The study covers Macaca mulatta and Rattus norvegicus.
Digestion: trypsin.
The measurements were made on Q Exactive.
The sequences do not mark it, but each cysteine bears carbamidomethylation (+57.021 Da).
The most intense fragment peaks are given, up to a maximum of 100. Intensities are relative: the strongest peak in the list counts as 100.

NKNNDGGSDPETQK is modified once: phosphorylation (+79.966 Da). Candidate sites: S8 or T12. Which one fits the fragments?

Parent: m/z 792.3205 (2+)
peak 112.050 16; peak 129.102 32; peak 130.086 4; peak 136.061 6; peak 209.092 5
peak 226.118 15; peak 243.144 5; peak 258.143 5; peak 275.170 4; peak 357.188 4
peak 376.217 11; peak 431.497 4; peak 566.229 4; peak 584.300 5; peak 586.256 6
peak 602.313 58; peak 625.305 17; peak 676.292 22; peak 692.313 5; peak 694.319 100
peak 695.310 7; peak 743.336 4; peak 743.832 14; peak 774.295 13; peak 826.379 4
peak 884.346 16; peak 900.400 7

The ions y3 at 376.217 and y5 at 602.313 fit S8 and not T12. The modification is on S8: NKNNDGGS[+79.9663]DPETQK.

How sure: 99%
Marked peaks:
y1-H2O	129.102
y1-NH3	130.086
b2-NH3	226.118
b2	243.144
y2-NH3	258.143
y2	275.170
b3	357.188
y3	376.217
y5-H2O	584.300
b5	586.256
y5	602.313
precursor-H3PO4^2	743.336
y7	884.346
y9-H3PO4	900.400